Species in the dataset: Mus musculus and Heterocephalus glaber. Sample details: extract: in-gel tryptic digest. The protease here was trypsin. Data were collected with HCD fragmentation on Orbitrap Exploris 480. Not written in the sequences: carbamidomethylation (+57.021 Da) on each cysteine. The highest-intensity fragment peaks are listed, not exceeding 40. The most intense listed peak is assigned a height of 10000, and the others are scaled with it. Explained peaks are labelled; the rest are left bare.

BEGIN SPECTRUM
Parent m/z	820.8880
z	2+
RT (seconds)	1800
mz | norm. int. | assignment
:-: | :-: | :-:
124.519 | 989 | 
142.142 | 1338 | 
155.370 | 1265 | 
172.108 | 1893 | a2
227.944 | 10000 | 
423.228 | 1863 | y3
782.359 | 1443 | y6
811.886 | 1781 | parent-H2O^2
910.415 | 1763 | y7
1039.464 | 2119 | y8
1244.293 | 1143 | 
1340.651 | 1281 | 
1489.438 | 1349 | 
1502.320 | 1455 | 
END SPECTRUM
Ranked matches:
1) QATSTLEQEETFEK, 0.90
Formula: C69H109N17O29; Precursor mass error: +2.3 ppm; Matched intensity: 37%; Bonds covered: 4 of 13; Neutral mass: 1639.761 Da; Residues the ladder does not order: Q1-L6, E9-T11, F12-K14